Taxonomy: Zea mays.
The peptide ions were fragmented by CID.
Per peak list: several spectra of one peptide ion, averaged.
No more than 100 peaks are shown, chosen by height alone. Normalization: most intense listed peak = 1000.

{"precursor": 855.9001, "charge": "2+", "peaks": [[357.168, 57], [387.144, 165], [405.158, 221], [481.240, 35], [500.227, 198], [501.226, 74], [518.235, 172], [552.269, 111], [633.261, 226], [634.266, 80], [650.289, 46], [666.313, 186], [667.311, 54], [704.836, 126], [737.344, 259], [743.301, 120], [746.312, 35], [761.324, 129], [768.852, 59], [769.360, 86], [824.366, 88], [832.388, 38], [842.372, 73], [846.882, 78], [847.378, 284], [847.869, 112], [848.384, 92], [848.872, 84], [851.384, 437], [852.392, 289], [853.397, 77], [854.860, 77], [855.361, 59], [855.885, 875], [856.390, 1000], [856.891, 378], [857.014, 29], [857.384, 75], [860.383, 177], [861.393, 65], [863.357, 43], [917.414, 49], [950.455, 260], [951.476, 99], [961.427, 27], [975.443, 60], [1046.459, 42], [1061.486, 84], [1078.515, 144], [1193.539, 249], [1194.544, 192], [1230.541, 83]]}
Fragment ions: {"481.24": "y5", "552.27": "y6 +A", "666.31": "y7 +N", "737.34": "y8 +A", "851.38": "y9 +N", "950.46": "y10 +V", "1078.52": "y11 +Q", "1193.54": "y12 +D", "768.85": "y15++ +ETI", "405.16": "b4", "518.24": "b5 +I", "633.26": "b6 +D", "761.32": "b7 +Q", "860.38": "b8 +V", "1230.54": "b12", "1061.49": "y11-NH3", "387.14": "b4-H2O", "500.23": "b5-H2O", "743.30": "b7-H2O", "842.37": "b8-H2O", "832.39": "a8", "846.88": "precursor-H2O++", "847.38": "precursor-NH3++", "855.89": "precursor++", "357.17": "int IDQ", "501.23": "b5-H2O iso1", "634.27": "b6 iso1", "667.31": "y7 iso1", "769.36": "y15++ iso1", "847.87": "precursor-NH3++ iso1", "848.38": "precursor-NH3++ iso2", "848.87": "precursor-NH3++ iso3", "852.39": "y9 iso1", "853.40": "y9 iso2", "856.39": "precursor++ iso1", "856.89": "precursor++ iso2", "857.38": "precursor++ iso3", "861.39": "b8 iso1", "1194.54": "y12 iso1"}
Candidate sequences:
#1 SSETIDQVNANAGGYGK (secure, 99%)
Mods: none
Formula: C70H111N21O29
Calculated monoisotopic mass: 1709.7857 Da
Explained intensity: 90%
Order not shown by the fragments: E3-T4, G13-K17